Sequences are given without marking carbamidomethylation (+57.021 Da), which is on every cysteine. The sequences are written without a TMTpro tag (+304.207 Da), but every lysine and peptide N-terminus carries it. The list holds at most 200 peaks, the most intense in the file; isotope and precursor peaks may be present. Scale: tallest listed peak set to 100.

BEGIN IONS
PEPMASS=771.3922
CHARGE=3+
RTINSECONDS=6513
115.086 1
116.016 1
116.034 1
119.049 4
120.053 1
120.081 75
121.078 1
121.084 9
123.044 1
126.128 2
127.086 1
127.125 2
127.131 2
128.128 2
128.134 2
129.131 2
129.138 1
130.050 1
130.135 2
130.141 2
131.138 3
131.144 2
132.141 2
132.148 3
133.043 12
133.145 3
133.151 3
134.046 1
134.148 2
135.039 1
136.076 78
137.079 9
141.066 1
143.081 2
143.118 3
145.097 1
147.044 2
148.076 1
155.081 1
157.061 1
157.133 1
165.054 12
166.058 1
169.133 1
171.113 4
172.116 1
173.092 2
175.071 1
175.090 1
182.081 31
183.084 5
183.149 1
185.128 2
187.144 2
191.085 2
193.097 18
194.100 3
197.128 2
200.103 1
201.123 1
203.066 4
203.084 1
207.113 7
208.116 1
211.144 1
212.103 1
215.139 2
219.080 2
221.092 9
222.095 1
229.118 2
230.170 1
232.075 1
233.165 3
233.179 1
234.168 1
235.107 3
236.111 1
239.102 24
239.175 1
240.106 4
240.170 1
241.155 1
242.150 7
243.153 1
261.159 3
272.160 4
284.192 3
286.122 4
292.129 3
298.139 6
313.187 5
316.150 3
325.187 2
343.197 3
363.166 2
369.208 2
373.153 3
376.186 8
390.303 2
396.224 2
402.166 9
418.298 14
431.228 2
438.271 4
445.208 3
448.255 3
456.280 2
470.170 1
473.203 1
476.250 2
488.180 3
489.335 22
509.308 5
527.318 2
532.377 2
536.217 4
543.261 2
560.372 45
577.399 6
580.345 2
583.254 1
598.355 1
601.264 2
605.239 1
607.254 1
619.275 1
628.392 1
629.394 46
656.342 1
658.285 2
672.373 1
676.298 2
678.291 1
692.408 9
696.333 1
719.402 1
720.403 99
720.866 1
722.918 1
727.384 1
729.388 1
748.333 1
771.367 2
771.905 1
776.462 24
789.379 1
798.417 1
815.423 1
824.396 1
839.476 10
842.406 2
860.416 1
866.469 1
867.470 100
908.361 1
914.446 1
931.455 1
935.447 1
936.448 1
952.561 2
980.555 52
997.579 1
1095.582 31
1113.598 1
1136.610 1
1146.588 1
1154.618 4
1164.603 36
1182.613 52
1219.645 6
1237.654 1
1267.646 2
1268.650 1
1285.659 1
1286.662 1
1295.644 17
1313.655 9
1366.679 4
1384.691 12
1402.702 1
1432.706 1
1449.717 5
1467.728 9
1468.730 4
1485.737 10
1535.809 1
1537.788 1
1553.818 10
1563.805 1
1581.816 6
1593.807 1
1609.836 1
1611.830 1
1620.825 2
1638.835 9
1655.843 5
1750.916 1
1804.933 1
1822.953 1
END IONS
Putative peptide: LAACFLDSMATLGLAAYGY 99%
Mods: only the fixed ones; Monoisotopic mass: 2311.1553 Da; Mass error: -0.2 ppm; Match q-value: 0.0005; Neutral mass: 2311.155 Da; Specificity: one end was not made by the enzyme; Stretches of unproven order: L12-G13, L14-A15
Peak identities:
m/z 182.081: y1
m/z 239.102: y2
m/z 402.166: y3
m/z 473.203: y4
m/z 418.298: b1
m/z 489.335: b2
m/z 560.372: b3
m/z 720.403: b4
m/z 867.470: b5
m/z 980.555: b6
m/z 1095.582: b7
m/z 1182.613: b8
m/z 1313.655: b9
m/z 1384.691: b10
m/z 1485.737: b11
m/z 1655.843: b13
m/z 221.092: y2-H2O
m/z 1164.603: b8-H2O
m/z 1295.644: b9-H2O
m/z 1366.679: b10-H2O
m/z 1467.728: b11-H2O
m/z 1750.916: b14-H2O
m/z 390.303: a1
m/z 532.377: a3
m/z 692.408: a4
m/z 839.476: a5
m/z 952.561: a6
m/z 1154.618: a8
m/z 1285.659: a9
m/z 115.086: int. AA-CO
m/z 143.081: int. AA
m/z 143.118: int. LG-CO
m/z 145.097: int. AT-CO
m/z 155.081: int. AT-H2O
m/z 157.133: int. LA-CO
m/z 171.113: int. LG
m/z 173.092: int. AT
m/z 175.071: int. DS-CO
m/z 175.090: int. MA-CO
m/z 185.128: int. LA
m/z 187.144: int. TL-CO
m/z 191.085: int. SM-CO
m/z 197.128: int. TL-H2O
m/z 201.123: int. LD-CO
m/z 203.066: int. DS
m/z 203.084: int. MA
m/z 207.113: int. AY-CO
m/z 215.139: int. TL
m/z 219.080: int. SM
m/z 229.118: int. LD
m/z 232.075: int. AC
m/z 233.165: int. FL-CO
m/z 235.107: int. AY
m/z 242.150: int. GLA
m/z 261.159: int. FL
m/z 272.160: int. TLG
m/z 292.129: int. AYG
m/z 298.139: int. LDS-H2O
m/z 313.187: int. GLAA
m/z 316.150: int. LDS
m/z 343.197: int. ATLG
m/z 363.166: int. AAYG
m/z 376.186: int. FLD
m/z 536.217: int. CFLD
m/z 120.081: F immonium
m/z 133.043: C(cam) immonium
m/z 136.076: Y immonium
m/z 126.128: reporter
m/z 127.125: reporter
m/z 127.131: reporter
m/z 128.128: reporter
m/z 128.134: reporter
m/z 129.131: reporter
m/z 129.138: reporter
m/z 130.135: reporter
m/z 130.141: reporter
m/z 131.138: reporter
m/z 131.144: reporter
m/z 132.141: reporter
m/z 132.148: reporter
m/z 133.145: reporter
m/z 133.151: reporter
m/z 134.148: reporter
m/z 121.084: F immonium M+1
m/z 134.046: C(cam) immonium M+1
m/z 137.079: Y immonium M+1
m/z 172.116: int. LG M+1
m/z 183.084: y1 M+1
m/z 208.116: int. AY-CO M+1
m/z 222.095: y2-H2O M+1
m/z 234.168: int. FL-CO M+1
m/z 236.111: int. AY M+1
m/z 240.106: y2 M+1
m/z 243.153: int. GLA M+1
m/z 1286.662: a9 M+1
m/z 1468.730: b11-H2O M+1

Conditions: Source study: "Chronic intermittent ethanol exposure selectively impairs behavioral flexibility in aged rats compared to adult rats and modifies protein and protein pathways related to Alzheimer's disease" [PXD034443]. The origin of the sample is Rattus norvegicus. Sample conditions: material: hippocampus; time: young adult (8 weeks old at start); tmt mix: ethanol gavage and water gavage rats; fraction: 24. Digested with trypsin. MS/MS acquired on Q Exactive HF.